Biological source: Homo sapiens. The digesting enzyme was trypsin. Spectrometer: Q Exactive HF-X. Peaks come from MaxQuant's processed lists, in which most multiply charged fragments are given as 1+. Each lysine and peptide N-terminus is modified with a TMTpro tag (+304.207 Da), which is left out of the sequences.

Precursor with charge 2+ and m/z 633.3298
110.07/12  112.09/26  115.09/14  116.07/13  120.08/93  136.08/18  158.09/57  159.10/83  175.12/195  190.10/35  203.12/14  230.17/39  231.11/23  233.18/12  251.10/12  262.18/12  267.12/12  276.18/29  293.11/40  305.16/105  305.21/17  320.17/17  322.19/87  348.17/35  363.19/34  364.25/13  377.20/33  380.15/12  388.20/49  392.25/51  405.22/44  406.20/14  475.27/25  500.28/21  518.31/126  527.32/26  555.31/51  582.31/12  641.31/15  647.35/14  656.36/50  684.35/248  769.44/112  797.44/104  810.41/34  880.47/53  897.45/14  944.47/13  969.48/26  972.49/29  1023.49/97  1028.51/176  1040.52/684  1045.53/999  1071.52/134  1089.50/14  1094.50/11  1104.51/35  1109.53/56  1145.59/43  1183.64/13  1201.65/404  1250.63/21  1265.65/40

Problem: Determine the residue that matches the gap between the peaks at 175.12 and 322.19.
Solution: Taking the difference yields 147.07, in agreement with phenylalanine (F), residue mass 147.07.

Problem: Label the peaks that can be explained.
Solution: [(175.12, "y1"), (322.19, "y2"), (582.31, "y4"), (392.25, "b1"), (555.31, "b2"), (684.35, "b3"), (797.44, "b4"), (944.47, "b5"), (158.09, "y1-NH3"), (305.16, "y2-NH3"), (405.22, "y3-CH4SO"), (518.31, "y4-CH4SO"), (647.35, "y5-CH4SO"), (810.41, "y6-CH4SO"), (880.47, "b5-CH4SO"), (364.25, "a1"), (527.32, "a2"), (656.36, "a3"), (769.44, "a4"), (1265.65, "parent"), (406.20, "internal YEI"), (112.09, "imm. R-NH3"), (120.08, "imm. F"), (136.08, "imm. Y"), (305.21, "cleaved tag")]

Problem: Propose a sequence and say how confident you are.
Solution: SYEIM[+15.9949]FR
Posterior probability: 0.98

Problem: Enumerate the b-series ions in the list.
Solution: b1, b2, b3, b4 and b5.

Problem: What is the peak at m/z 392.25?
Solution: m/z 392.25 is due to b1, that is, the first residue (S), charge 1+.

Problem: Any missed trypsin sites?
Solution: No, none.